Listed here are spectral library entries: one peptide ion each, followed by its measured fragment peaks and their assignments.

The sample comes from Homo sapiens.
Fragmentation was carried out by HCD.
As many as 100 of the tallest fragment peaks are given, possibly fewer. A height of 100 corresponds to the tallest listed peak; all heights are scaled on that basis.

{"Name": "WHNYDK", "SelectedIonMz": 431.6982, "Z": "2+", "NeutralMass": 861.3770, "peaks": [[110.0723, 22, "Imm-H"], [115.0549, 2], [117.0578, 3], [129.1031, 46, "y1-H2O"], [130.0661, 12], [130.0871, 53, "y1-NH3"], [132.0816, 26], [136.0766, 9, "Imm-Y"], [142.0656, 2], [147.1136, 40, "y1"], [149.0457, 4], [159.0926, 100, "Imm-W"], [165.0780, 3], [166.0624, 6], [169.0769, 3], [170.0610, 33], [175.1201, 4], [195.0888, 10], [207.0890, 4], [208.9545, 14], [209.0930, 4], [210.9512, 8], [224.1192, 21], [226.1197, 17], [233.0930, 2], [234.1015, 3], [235.0841, 7], [244.1298, 4, "y2-H2O"], [245.1142, 3, "y2-NH3"], [250.1201, 6, "int. NY-CO"], [251.1033, 5, "int. YD-CO"], [251.1284, 3], [252.1105, 20, "int. HN"], [253.0934, 13], [261.0887, 4], [262.0958, 3], [262.1412, 25, "y2"], [278.1151, 7, "int. NY"], [279.0989, 3, "int. YD"], [279.1263, 7], [296.1521, 5, "a2"], [306.1377, 2, "b2-H2O"], [307.1205, 28], [320.9209, 3], [323.1632, 3], [324.1471, 54, "b2"], [338.6577, 19, "y5^2+"], [339.1523, 10], [343.0182, 8], [344.9806, 2], [350.1631, 4], [357.6470, 3], [359.0307, 4], [360.0310, 5], [361.0283, 28], [393.1697, 4], [397.1642, 12], [398.1478, 8], [407.1963, 3, "y3-H2O"], [414.1776, 4], [414.6728, 3], [415.1749, 8, "int. HNY"], [416.1596, 3], [421.1647, 12, "b3-NH3"], [422.1485, 11], [423.1862, 21, "precursor-NH3^2+"], [423.6791, 19], [425.2058, 24, "y3"], [438.1920, 5, "b3"], [439.1793, 4], [513.1787, 5], [522.2224, 9, "y4-NH3"], [523.2173, 3], [530.2030, 15, "int. HNYD"], [531.1893, 14], [539.2512, 26, "y4"], [540.2391, 15], [548.2146, 4], [549.1993, 3], [556.2342, 19], [557.2224, 16], [570.1956, 3], [584.2279, 14, "b4-NH3"], [585.2177, 11], [601.2495, 3, "b4"], [641.2701, 2], [644.3773, 2], [658.2959, 3, "y5-H2O"], [659.2849, 7, "y5-NH3"], [676.3085, 25, "y5"], [677.2957, 17], [682.2313, 4], [698.2761, 3, "b5-H2O"], [699.2558, 37, "b5-NH3"], [700.2451, 33], [716.2775, 5, "b5"], [717.2700, 13], [718.2556, 8], [757.4612, 27], [779.4427, 2]]}
Chance of being right: 0.98

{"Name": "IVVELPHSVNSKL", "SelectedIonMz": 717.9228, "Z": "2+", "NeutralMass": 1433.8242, "peaks": [[110.0721, 4, "Imm-H"], [120.0817, 4], [129.1029, 18], [130.0869, 2], [136.0765, 7], [143.1186, 7], [147.1134, 4], [171.1135, 3], [171.1499, 5, "int. VV-CO"], [185.1657, 61, "a2"], [199.1450, 6, "int. VV"], [201.1246, 5, "int. VE-CO"], [204.1355, 2], [213.1607, 66, "b2"], [216.1352, 6, "int. SK"], [229.1191, 23, "int. VE"], [235.0658, 22], [235.1198, 6, "int. PH"], [243.1352, 2, "int. EL"], [250.1204, 3], [258.1467, 5], [260.1984, 6, "y2"], [263.0608, 18], [267.2075, 4], [276.1575, 4], [278.1147, 2], [284.0106, 2], [312.2295, 16, "b3"], [313.0266, 3], [328.1881, 11, "int. VVE"], [335.1762, 3], [342.2042, 18, "int. VEL"], [347.2287, 4, "y3"], [356.2201, 4], [362.1293, 13], [392.7208, 3, "y7^2+"], [403.2086, 3], [409.1555, 2], [413.2782, 9, "a4"], [421.2226, 2, "int. PHSV"], [427.2943, 2], [432.2426, 2, "y8-H2O^2+"], [441.2748, 33, "b4"], [441.7487, 3], [455.2878, 10], [461.2746, 7, "y4"], [475.2184, 3], [497.7887, 5, "y9^2+"], [509.3374, 2], [526.3630, 3, "a5"], [535.2651, 4, "int. PHSVN"], [546.2910, 2], [553.3038, 2, "y10-H2O^2+"], [554.3589, 5, "b5"], [560.3441, 4, "y5"], [562.3127, 5, "y10^2+"], [565.2497, 3], [602.8394, 2, "y11-H2O^2+"], [604.2830, 3], [611.8462, 27, "y11^2+"], [622.3009, 5, "int. PHSVNS"], [645.3379, 2], [647.3756, 13, "y6"], [653.3378, 4], [654.3505, 2], [661.3806, 11, "y12^2+"], [663.3485, 3], [708.9168, 3, "precursor-H2O^2+"], [732.3851, 2], [733.3719, 3], [744.4089, 3], [750.3928, 19], [762.4207, 4], [768.4044, 3], [784.4343, 11, "y7"], [845.4639, 2], [846.4512, 4], [863.4764, 12, "y8-H2O"], [864.4626, 8, "y8-NH3"], [876.4683, 5], [881.4880, 100, "y8"], [956.5628, 2, "b9-H2O"], [960.3179, 7], [963.4946, 4], [974.5421, 2], [976.5602, 2, "y9-H2O"], [992.5204, 6], [994.5729, 19, "y9"], [1073.3972, 10], [1074.3746, 4], [1088.6127, 4, "b10"], [1091.5916, 12], [1105.6072, 5, "y10-H2O"], [1123.6180, 22, "y10"], [1157.6307, 2, "b11-H2O"], [1172.4698, 7], [1175.6504, 3, "b11"], [1205.6501, 2, "y11-NH3"], [1222.6862, 42, "y11"], [1321.7552, 3, "y12"]]}
Chance of being right: 0.99